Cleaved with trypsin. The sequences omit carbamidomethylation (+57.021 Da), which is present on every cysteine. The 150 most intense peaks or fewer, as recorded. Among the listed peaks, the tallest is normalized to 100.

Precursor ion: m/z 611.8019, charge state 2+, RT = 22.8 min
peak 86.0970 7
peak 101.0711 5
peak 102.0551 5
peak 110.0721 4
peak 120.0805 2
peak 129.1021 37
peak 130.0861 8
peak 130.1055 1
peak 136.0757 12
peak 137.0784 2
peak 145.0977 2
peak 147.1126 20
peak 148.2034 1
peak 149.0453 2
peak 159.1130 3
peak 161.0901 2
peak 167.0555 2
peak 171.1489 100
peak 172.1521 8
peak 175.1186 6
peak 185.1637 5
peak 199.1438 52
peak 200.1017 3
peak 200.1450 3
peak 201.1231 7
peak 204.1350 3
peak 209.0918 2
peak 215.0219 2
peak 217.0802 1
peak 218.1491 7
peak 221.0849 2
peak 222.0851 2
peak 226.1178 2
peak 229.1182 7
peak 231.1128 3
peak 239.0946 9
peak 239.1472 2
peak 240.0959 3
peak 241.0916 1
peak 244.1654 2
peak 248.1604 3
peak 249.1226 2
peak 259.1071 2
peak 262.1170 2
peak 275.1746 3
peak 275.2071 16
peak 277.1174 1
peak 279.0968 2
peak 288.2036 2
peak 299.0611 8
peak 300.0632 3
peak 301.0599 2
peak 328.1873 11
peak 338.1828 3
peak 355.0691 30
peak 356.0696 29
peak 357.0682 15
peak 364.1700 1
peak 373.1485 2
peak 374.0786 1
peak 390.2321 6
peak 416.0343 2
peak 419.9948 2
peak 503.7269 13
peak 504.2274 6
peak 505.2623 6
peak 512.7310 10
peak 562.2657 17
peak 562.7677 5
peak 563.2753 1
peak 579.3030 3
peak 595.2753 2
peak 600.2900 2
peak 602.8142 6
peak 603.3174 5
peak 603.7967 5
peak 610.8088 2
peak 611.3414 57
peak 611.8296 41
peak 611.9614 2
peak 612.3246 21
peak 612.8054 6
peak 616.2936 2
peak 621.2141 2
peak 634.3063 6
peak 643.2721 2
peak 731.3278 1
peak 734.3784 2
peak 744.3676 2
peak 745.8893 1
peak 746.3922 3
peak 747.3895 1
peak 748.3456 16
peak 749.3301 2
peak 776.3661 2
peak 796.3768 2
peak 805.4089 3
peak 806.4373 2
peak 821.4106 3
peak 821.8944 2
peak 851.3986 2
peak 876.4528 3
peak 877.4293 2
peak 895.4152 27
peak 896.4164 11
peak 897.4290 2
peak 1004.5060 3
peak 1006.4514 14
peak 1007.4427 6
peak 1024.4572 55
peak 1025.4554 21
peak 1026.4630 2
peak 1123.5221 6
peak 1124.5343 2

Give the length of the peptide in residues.
10 amino acid residues.

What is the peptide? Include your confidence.
VVEFNEDDKK
Estimated confidence: confident, 99%

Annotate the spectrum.
171.1489 a2, 1024.4572 y8, 199.1438 b2, 129.1021 y1-H2O, 895.4152 y7, 1025.4554 y8+i, 147.1126 y1, 562.2657 y9(2+), 275.2071 y2, 748.3456 y6, 1006.4514 y8-H2O, 503.7269 y8-H2O(2+), 896.4164 y7+i, 328.1873 b3, 512.7310 y8(2+), 130.0861 y1-NH3, 172.1521 a2+i, 229.1182 int(VE), 201.1231 int(VE-CO), 505.2623 y4, 390.2321 y3, 504.2274 y8-H2O(2+)+i, 634.3063 y5, 1123.5221 y9, 562.7677 y9(2+)+i, 102.0551 immonium E, 200.1450 b2+i, 1124.5343 y9+i, 1026.4630 y8+2i, 259.1071 int(EF-H2O), 249.1226 int(EF-CO), 120.0805 immonium F, 616.2936 y5-H2O, 262.1170 int(FN), 277.1174 int(EF), 130.1055 y1-H2O+i